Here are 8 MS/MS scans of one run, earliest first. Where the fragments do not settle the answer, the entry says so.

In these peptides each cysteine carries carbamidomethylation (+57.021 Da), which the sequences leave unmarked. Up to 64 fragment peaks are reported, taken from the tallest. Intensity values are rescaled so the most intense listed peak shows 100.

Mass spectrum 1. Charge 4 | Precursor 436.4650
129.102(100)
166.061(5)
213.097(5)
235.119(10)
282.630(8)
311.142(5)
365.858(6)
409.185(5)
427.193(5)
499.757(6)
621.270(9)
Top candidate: TKPHCNIGTIGHVDHG 85%
Chemical formula: C73H115N25O23S | Measured neutral mass: 1741.831 Da | Order taken from the database: T1-I10, V13-D14, H15-G16
Peak identities: y2 213.097 | y4 427.193 | y5++ 282.630 | y6 621.270 | y6++ 311.142 | y4-H2O 409.185

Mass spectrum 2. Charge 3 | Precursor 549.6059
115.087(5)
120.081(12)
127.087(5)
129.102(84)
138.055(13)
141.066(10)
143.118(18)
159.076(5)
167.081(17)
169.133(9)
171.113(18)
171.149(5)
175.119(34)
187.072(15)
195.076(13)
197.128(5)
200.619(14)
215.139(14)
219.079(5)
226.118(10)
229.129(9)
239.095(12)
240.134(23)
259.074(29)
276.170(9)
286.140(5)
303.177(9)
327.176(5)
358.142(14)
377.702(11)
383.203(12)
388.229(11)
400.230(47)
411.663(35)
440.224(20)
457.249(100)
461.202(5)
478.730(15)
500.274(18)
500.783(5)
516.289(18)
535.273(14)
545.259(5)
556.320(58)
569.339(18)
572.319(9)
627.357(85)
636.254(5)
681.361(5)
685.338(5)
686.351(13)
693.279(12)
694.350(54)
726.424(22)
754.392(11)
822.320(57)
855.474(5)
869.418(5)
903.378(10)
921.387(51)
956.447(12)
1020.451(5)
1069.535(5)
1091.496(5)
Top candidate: EKPQEGEVVAVGPGAR + an aluminium ion in place of three protons (+23.958 Da) (site open) 90%
Measured neutral mass: 1645.796 Da
Peak identities: y1 175.119 | y3 303.177 | y4 400.230 | y4++ 200.619 | y5 457.249 | y5++ 229.129 | y6 556.320 | y7 627.357 | y8 726.424 | b5 636.254 | b6 693.279 | b7 822.320 | b7++ 411.663 | b8 921.387 | b8++ 461.202 | b9 1020.451 | b10 1091.496 | y4-NH3 383.203 | y5-NH3 440.224 | b8-H2O 903.378 | int(VA-CO) 143.118 | int(EG-CO) 159.076 | int(VA) 171.113 | int(EG) 187.072 | int(PQ) 226.118 | int(GEV) 286.140

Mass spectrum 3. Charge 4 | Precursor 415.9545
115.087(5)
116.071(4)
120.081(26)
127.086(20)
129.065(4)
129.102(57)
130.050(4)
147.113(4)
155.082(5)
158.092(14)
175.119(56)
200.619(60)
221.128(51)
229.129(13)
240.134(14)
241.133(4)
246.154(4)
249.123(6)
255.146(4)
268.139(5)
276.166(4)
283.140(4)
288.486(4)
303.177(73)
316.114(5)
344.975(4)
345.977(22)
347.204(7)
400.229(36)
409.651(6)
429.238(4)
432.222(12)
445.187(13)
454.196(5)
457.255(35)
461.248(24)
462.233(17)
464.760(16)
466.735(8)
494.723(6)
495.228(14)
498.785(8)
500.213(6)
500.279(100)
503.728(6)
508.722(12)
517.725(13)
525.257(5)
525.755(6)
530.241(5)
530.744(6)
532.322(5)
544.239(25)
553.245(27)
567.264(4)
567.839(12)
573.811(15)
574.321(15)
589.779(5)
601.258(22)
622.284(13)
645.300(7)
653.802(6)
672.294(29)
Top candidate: EKPQEGEVVAVGPGAR plus a calcium ion in place of two protons (+37.947 Da), site not determined 90%
Measured neutral mass: 1659.789 Da
Peak identities: y1 175.119 | y2 246.154 | y3 303.177 | y4 400.229 | y4++ 200.619 | y5 457.255 | y5++ 229.129 | y11++ 525.257 | y12++ 589.779 | y13++ 653.802 | b9++ 517.725 | b10++ 553.245 | y1-NH3 158.092 | b2-H2O 240.134 | b7-H2O++ 409.651 | b9-H2O++ 508.722 | b10-H2O++ 544.239 | b12-H2O++ 622.284 | int(GP-CO) 127.086 | int(GA) 129.065 | int(GP) 155.082 | int(GPGA) 283.140 | y11++ M+1 525.755

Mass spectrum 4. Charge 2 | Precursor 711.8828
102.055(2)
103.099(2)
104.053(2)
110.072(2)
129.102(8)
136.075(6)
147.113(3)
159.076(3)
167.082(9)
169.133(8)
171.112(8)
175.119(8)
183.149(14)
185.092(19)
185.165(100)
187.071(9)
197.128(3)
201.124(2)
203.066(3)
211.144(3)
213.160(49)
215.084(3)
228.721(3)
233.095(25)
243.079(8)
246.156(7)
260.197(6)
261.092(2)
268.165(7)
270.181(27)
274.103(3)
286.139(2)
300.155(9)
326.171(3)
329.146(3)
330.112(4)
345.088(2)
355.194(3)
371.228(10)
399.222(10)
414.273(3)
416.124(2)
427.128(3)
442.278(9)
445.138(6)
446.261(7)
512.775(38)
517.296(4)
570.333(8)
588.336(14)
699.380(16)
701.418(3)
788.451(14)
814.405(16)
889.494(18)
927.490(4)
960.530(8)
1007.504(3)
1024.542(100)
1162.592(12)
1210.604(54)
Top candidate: VIGEPIDEQGPIR 99%
Chemical formula: C62H103N17O21 | Measured neutral mass: 1421.751 Da | Order taken from the database: V1-I2, G10-I12
Peak identities: y1 175.119 | y4 442.278 | y5 570.333 | y6 699.380 | y7 814.405 | y8 927.490 | y9 1024.542 | y9++ 512.775 | y11 1210.604 | b2 213.160 | b3 270.181 | b4 399.222 | a2 185.165 | a4 371.228 | int(GE-CO) 159.076 | int(IG) 171.112 | int(PI-CO) 183.149 | int(GE) 187.071 | int(PI) 211.144 | int(GPI) 268.165 | int(IGE) 300.155 | int(PID) 326.171 | imm. E 102.055

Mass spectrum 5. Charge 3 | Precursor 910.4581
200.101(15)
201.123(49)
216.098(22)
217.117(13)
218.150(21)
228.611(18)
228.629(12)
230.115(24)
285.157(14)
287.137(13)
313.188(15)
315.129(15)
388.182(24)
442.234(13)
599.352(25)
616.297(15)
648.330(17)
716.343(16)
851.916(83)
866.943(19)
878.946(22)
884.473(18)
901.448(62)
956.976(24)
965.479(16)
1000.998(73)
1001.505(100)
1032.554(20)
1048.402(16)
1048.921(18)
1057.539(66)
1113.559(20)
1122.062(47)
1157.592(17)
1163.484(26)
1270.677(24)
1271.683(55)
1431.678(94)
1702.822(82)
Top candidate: VTTNAEIAQVGTISAN(-nh3)GDKEVGEMIAK 35%
Measured neutral mass: 2728.352 Da
Peak identities: y2 218.150 | y6 648.330 | y14 1431.678 | y14++ 716.343 | y17 1702.822 | y17++ 851.916 | y18++ 901.448 | y19++ 965.479 | y20++ 1000.998 | y21++ 1057.539 | y22++ 1122.062 | y23++ 1157.592 | b2 201.123 | b6 616.297 | y19-NH3++ 956.976 | y22-NH3++ 1113.559 | int(AQ) 200.101 | int(TN) 216.098 | int(QVG) 285.157 | int(TNA) 287.137 | int(IAQ) 313.188 | int(NAE) 315.129 | int(TTNA) 388.182 | y20++ M+1 1001.505

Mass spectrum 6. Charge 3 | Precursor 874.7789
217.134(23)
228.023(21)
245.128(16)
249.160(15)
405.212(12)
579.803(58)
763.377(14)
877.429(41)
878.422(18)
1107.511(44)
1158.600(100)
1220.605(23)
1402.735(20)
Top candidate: LYQMAQKDELPFPAINVN(deam)DSVTK 65%; or LYQMAQKDELPFPAIN(deam)VNDSVTK 15%
The fragments leave the site open.
Measured neutral mass: 2621.315 Da
Peak identities (first sequence): y7 763.377 | y8 877.429 | y11 1158.600 | y11++ 579.803 | y13 1402.735 | b3 405.212 | b9 1107.511 | b10 1220.605 | a2 249.160 | int(PF-CO) 217.134 | int(PF) 245.128

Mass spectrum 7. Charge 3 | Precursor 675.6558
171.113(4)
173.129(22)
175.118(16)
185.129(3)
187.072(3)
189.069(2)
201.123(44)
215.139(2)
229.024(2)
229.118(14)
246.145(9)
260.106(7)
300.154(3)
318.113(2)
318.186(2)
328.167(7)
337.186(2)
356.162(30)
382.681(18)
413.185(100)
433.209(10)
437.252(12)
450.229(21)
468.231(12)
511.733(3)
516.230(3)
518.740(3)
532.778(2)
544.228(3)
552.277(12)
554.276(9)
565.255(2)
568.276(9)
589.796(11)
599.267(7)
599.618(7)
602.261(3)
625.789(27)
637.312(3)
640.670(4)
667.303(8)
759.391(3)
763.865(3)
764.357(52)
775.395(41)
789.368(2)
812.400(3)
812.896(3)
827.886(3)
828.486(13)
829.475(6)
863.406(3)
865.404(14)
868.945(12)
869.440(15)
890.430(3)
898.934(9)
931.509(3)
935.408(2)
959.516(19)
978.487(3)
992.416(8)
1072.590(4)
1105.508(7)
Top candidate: DIAAQAIFPAVDPLDSTSR and a calcium ion in place of two protons (+37.947 Da), position not fixed by the fragments 40%
Measured neutral mass: 2023.946 Da
Peak identities: y1 175.118 | y4 450.229 | y5 565.255 | y7 775.395 | y14++ 763.865 | y15++ 827.886 | y16++ 863.406 | y17++ 898.934 | y17+++ 599.618 | y18+++ 637.312 | b2 229.118 | b3 300.154 | y4-NH3 433.209 | b6-H2O 552.277 | a2 201.123

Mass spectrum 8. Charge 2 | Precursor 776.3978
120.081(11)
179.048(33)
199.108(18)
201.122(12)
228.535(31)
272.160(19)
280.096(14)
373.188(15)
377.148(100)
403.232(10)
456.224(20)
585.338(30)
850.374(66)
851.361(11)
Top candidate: TVALFAVPGAFTPTC 90%
Chemical formula: C72H110N16O20S | Measured neutral mass: 1550.781 Da | Order taken from the database: T1-V2, L4-V7, P8-T12
Peak identities: y1 179.048 | y2 280.096 | y3 377.148 | y8 850.374 | b2 201.122 | b3 272.160 | b6-H2O 585.338 | int(TP) 199.108 | int(PGAF) 373.188 | int(ALFA) 403.232 | imm. F 120.081

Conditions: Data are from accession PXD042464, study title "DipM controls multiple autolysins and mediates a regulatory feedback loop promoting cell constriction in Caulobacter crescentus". The origin of the sample is Caulobacter vibrioides. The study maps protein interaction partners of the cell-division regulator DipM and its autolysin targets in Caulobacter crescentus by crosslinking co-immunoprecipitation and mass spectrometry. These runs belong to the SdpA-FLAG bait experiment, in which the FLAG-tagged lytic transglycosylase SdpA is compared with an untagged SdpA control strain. Sample conditions: strain: NA1000 derivative; material: cells; extract: anti-FLAG co-immunoprecipitation after formaldehyde crosslinking. The proteins were cleaved with trypsin. Precursors were fragmented using HCD; instrument: Q Exactive Plus.